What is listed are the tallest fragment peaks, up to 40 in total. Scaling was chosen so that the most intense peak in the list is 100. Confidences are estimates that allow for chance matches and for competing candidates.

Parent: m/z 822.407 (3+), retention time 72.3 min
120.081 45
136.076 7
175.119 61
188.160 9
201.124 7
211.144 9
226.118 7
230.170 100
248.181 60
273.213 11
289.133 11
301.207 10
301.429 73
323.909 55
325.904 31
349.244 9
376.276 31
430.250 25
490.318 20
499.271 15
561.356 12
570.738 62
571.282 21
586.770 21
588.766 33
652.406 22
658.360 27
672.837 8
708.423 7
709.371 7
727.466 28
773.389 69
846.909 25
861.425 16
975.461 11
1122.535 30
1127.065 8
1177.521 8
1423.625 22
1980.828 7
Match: [TMT6plex]-AELDDLRGEDFNGSSNPLMR 0.90
Mods: a TMT 6/10/11-plex tag on the N-terminus | Monoisotopic mass: 2464.1855 Da | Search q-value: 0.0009 | Protein's organism: Mus musculus | Observed mass: 2464.199 Da
Fragment ions: imm. F at 120.081; y_1 at 175.119; whole tag at 230.170; a_1 at 273.213; y_2-17 at 289.133; b_1 at 301.207; b_2 at 430.250; y_4-17 at 499.271; b_4 at 658.360; b_5 at 773.389; y_15^2+ at 846.909; y_8 at 861.425; y_9 at 975.461; y_10 at 1122.535; y_13 at 1423.625

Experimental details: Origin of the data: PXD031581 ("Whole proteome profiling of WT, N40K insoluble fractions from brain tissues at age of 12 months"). Organism(s): Mus musculus. Sample conditions: run type: fraction series; material: hippocampus; time: 12 months of age; extract: RIPA-insoluble fraction (8 M urea, 2% SDS); tmt mix: wild type and N40K transgenic; fraction: 30. The sample was digested using trypsin. Fragment spectra were generated by HCD and measured on Q Exactive HF.